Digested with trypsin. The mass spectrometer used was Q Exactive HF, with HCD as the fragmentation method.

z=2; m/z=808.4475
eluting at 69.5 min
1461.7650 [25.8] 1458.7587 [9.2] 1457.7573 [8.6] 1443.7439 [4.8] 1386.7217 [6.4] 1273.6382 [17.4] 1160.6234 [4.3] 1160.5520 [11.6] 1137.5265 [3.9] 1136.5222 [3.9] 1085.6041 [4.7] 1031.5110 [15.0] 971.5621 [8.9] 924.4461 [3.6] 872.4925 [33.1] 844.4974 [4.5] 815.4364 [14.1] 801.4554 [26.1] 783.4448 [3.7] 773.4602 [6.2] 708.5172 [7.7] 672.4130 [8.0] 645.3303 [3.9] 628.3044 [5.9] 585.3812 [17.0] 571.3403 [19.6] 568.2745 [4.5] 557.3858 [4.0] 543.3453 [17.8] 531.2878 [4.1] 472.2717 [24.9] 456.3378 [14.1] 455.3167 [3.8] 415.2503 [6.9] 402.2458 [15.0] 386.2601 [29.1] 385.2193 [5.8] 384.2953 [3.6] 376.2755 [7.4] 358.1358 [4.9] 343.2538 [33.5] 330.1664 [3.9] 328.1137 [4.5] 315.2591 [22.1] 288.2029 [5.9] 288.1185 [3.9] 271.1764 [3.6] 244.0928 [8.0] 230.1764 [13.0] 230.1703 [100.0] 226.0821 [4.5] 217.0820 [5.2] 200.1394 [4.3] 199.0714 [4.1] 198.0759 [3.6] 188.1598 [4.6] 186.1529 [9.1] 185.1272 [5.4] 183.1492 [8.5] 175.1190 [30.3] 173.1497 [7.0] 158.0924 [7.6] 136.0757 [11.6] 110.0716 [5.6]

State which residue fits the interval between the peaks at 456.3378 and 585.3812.
With a residue mass of 129.0426, glutamate (E) matches the gap of 129.0434.

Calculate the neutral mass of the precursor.
Multiplying (m/z − 1.00728) by 2 gives a neutral mass of 1614.880 Da.

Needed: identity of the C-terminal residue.
Residue: arginine (R).

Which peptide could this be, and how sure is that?
* [TMT6plex]-LLESEAVNENLR	99%

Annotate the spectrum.
175.1190 y1 +R
288.2029 y2 +L
402.2458 y3 +N
531.2878 y4 +E
645.3303 y5 +N
815.4364 y7 +AV
1031.5110 y9 +SE
1160.5520 y10 +E
1273.6382 y11 +L
343.2538 b1 +[TMT6plex]-L
456.3378 b2 +L
585.3812 b3 +E
672.4130 b4 +S
801.4554 b5 +E
872.4925 b6 +A
971.5621 b7 +V
1085.6041 b8 +N
158.0924 y1-17
271.1764 y2-17
385.2193 y3-17
628.3044 y5-17
783.4448 b5-18
315.2591 a1
557.3858 a3
773.4602 a5
844.4974 a6
199.0714 internal-ES-18
217.0820 internal-ES
226.0821 internal-NE-18
244.0928 internal-NE
288.1185 internal-SEA
330.1664 internal-LES
358.1358 internal-NEN
230.1703 whole tag